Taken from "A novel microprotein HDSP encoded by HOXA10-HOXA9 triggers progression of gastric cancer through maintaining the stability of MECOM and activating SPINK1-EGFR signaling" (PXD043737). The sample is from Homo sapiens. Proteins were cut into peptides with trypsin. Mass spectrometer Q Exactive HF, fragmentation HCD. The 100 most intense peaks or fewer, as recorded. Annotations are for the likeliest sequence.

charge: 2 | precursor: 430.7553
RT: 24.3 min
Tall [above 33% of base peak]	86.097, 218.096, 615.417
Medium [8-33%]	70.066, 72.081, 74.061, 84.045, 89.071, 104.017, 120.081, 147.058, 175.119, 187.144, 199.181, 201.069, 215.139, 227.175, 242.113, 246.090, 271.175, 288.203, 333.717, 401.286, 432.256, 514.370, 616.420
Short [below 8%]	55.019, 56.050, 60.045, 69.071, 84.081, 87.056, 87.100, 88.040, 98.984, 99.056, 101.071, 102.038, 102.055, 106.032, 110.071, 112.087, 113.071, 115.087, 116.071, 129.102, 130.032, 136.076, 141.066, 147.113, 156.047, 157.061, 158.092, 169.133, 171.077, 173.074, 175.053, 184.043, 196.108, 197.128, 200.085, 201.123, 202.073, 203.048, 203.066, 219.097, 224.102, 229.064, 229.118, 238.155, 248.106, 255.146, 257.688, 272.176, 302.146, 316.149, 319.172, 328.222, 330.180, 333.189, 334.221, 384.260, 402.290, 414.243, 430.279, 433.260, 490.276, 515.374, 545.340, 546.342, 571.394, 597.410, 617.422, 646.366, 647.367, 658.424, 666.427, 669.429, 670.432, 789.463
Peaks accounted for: 175.12 [y1] | 288.20 [y2] | 401.29 [y3] | 514.37 [y4] | 257.69 [y4++] | 615.42 [y5] | 789.46 [y6] | 246.09 [b2] | 158.09 [y1-NH3] | 271.18 [y2-NH3] | 384.26 [y3-NH3] | 597.41 [y5-H2O] | 218.10 [a2] | 187.14 [internal-TI-CO] | 197.13 [internal-TI-H2O] | 199.18 [internal-IL-CO] | 215.14 [internal-TI] | 227.18 [internal-IL] | 328.22 [internal-TIL] | 74.06 [immonium T] | 86.10 [immonium L/I] | 112.09 [immonium R-NH3] | 87.10 [immonium L/I iso1] | 219.10 [a2 iso1] | 402.29 [y3 iso1] | 515.37 [y4 iso1] | 616.42 [y5 iso1] | 617.42 [y5 iso2]
Potential peptides:
  AC(pam)TILLR | 0.99
Mods: propionamide on C2 | Chemical formula: C37H69N11O10S | Calculated monoisotopic mass: 859.4950 Da | Mass error: +1.3 ppm | Intensity explained: 55% | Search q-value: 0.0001 | Protein match: T-complex protein 1 subunit gamma (CCT3, P49368) | Residues: 371-377